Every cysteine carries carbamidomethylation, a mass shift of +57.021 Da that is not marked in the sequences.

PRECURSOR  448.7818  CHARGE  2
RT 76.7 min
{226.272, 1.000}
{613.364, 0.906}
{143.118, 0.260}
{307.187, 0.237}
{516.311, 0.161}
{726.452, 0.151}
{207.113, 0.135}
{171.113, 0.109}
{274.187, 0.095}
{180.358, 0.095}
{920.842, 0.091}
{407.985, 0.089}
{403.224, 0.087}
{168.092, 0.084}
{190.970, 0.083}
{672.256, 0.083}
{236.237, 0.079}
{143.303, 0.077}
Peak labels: 274.19 is y2 +VR; 403.22 is y3 +E; 516.31 is y4 +L; 613.36 is y5 +P; 307.19 is y5 2+; 726.45 is y6 +L; 171.11 is b2 +GL; 143.12 is a2
Potential peptides:
1. GLLPLEVR, probability 99%
Formula: C41H73N11O11
Monoisotopic mass: 895.5491 Da
Mass error: -0.1 ppm
Intensity explained: 52%
Species: Chlamydomonas reinhardtii

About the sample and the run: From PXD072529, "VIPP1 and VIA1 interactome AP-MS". Species listed for the study: Synechocystis sp. PCC 6803 and Chlamydomonas reinhardtii. Sample details: extract: co-immunoprecipitation eluate, in-gel trypsin digest. Cleavage enzyme: trypsin. The method of fragmentation was HCD.